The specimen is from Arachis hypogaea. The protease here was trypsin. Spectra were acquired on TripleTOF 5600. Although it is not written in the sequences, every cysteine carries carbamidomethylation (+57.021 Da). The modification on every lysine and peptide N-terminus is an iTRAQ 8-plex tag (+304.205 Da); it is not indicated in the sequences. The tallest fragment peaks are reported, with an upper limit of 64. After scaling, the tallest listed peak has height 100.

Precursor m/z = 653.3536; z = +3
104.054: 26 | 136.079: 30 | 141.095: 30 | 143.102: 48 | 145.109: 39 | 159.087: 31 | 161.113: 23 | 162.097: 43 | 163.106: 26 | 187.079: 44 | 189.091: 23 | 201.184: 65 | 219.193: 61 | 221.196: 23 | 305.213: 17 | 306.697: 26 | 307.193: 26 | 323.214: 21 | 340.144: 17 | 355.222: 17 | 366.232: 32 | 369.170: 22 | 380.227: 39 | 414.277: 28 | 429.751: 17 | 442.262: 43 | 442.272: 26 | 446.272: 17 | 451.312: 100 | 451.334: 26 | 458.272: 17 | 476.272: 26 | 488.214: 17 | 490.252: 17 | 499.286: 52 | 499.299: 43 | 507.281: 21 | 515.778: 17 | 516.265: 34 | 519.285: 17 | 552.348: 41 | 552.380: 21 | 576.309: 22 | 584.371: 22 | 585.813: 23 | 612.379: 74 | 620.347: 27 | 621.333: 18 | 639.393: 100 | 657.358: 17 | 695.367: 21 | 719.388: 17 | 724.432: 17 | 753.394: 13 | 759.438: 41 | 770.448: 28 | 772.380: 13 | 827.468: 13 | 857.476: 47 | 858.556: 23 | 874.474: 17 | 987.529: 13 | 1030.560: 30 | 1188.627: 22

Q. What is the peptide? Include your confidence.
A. HGIFVGDASMSTK
How sure: almost certain

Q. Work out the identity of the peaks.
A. 451.312: y1, 639.393: y3, 770.448: y4, 857.476: y5, 442.272: b1, 499.299: b2, 612.379: b3, 306.697: b3++, 759.438: b4, 380.227: b4++, 458.272: b6++, 1030.560: b7, 515.778: b7++, 1188.627: b9, 585.813: b9-H2O++, 414.277: a1, 584.371: a3, 104.054: imm. M, 305.213: cleaved tag